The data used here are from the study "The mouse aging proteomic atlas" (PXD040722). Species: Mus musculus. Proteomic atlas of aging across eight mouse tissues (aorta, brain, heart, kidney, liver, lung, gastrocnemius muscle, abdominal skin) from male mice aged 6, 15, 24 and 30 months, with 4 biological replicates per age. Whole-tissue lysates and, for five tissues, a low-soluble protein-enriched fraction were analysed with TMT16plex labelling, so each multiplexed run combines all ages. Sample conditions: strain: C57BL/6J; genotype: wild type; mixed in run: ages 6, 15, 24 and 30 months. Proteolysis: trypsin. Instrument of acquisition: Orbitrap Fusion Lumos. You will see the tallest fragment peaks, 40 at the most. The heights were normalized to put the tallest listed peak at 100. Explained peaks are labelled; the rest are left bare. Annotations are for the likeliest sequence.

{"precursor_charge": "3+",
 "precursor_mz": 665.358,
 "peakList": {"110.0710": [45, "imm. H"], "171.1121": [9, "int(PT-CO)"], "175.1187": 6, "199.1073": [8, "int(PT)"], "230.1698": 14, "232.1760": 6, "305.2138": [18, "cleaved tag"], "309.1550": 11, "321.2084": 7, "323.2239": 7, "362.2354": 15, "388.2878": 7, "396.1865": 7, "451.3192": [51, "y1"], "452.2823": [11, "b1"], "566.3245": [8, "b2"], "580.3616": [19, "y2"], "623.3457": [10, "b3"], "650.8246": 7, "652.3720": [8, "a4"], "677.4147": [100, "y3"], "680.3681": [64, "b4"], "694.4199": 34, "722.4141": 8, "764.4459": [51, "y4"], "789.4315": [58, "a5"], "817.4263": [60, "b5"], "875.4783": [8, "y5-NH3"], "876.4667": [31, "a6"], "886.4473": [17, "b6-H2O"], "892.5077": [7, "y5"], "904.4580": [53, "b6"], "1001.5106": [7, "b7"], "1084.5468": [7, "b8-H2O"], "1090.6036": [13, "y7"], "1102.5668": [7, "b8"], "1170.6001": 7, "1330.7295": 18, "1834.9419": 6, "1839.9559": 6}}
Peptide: [TMTpro]-FNGGHSPTQSPEK[TMTpro]
Match confidence: near certain
PTMs: a TMTpro tag on the N-terminus and a TMTpro tag on K13; Chemical formula: C75[13C]14H138N20[15N]4O27; Calculated mass: 1993.0514 Da; Explained intensity: 80%; Protein match: CD2-associated protein (Cd2ap, Q9JLQ0); Organism: Mus musculus; Precursor neutral mass: 1993.052 Da; Order not shown by the fragments: none